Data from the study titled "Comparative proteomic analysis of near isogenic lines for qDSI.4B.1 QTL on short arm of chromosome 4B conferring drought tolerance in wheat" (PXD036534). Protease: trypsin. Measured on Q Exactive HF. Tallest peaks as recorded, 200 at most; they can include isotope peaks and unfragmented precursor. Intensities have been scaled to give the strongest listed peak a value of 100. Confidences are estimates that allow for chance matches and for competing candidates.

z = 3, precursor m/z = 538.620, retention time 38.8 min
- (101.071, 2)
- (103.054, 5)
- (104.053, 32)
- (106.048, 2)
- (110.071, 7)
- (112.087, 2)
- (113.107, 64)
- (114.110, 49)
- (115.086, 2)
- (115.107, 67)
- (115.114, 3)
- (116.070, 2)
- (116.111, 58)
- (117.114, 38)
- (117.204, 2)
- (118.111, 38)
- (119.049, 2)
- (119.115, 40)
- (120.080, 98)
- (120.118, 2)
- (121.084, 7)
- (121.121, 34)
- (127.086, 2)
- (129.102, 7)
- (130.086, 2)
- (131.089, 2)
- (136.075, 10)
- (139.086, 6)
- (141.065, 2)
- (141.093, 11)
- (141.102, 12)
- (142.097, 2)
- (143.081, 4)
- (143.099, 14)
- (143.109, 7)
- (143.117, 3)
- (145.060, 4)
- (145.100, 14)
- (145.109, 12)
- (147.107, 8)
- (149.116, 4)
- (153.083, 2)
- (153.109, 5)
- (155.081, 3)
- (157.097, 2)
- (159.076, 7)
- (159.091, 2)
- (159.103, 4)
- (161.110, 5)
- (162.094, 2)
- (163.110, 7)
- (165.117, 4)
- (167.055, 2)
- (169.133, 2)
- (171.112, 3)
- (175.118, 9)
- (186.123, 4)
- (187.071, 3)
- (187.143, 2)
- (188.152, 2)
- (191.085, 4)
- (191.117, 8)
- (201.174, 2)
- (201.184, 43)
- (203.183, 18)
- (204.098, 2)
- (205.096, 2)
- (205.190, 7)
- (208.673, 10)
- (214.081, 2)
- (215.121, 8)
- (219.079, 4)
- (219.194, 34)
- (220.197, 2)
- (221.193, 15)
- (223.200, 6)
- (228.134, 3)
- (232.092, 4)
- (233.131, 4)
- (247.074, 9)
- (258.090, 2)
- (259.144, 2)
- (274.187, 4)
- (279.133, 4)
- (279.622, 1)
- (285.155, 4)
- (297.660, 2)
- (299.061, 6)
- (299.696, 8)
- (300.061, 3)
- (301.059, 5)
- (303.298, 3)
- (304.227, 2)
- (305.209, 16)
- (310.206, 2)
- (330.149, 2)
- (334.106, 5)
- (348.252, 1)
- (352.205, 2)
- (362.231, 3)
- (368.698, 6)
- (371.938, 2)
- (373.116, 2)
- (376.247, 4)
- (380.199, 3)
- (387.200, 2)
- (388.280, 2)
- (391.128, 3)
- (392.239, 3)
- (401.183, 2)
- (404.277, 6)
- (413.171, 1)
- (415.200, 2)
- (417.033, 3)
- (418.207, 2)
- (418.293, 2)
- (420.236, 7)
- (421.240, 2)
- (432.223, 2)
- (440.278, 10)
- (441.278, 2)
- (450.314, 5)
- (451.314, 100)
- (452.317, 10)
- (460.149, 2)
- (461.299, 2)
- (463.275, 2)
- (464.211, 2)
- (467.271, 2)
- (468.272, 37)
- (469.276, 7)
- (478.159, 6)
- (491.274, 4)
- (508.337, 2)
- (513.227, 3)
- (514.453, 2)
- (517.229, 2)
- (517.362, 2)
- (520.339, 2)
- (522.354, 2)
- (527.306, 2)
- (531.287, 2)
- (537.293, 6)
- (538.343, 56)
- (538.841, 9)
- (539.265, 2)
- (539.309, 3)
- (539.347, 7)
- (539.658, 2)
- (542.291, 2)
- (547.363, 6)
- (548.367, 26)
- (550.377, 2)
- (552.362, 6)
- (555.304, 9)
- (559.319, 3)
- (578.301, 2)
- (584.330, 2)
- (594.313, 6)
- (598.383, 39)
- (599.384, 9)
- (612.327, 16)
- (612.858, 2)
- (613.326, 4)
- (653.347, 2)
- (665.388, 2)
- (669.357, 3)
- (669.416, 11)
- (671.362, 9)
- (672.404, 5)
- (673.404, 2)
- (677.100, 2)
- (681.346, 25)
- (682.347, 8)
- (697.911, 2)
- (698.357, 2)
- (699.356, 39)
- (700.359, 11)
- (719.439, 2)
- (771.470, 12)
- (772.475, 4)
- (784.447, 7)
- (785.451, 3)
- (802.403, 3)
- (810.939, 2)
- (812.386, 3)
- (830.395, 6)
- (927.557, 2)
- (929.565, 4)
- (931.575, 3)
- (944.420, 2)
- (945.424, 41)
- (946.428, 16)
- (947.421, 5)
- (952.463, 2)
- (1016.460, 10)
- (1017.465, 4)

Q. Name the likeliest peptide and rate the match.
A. {"(itraq8)-YSGSMDAFK(itraq8)": "99%"}

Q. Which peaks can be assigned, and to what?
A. Imm-M (104.053), tag reporter (113.107), tag reporter (114.110), tag reporter (115.107), tag reporter (115.114), tag reporter (116.111), tag reporter (117.114), tag reporter (118.111), tag reporter (119.115), tag reporter (120.118), tag reporter (121.121), Imm-Y (136.075), internal SG (145.060), internal DA-CO (159.076), internal DA (187.071), internal SM-CO (191.085), internal SGS-H2O (214.081), internal SM (219.079), internal SGS (232.092), internal MD (247.074), y2²⁺ (299.696), intact tag (305.209), internal SMD (334.106), internal GSMD (391.128), a1 (440.278), a1 isotope (441.278), y1 (451.314), y1 isotope (452.317), b1 (468.272), b1 isotope (469.276), a2 (527.306), b2 (555.304), a3 (584.330), b3-H2O (594.313), y2 (598.383), y2 isotope (599.384), b3 (612.327), b3 isotope (613.326), y3 (669.416), a4 (671.362), b4-H2O (681.346), b4-H2O isotope (682.347), b4 (699.356), b4 isotope (700.359), y4 (784.447), y4 isotope (785.451), a5 (802.403), b5-H2O (812.386), b5 (830.395), b6 (945.424), b6 isotope (946.428), b7 (1016.460), b7 isotope (1017.465)

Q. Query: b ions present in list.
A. b1, b2, b3, b4, b5, b6 and b7.

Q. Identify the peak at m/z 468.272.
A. Assignment for m/z 468.272: b1, i.e. the first residue (Y), charge 1+.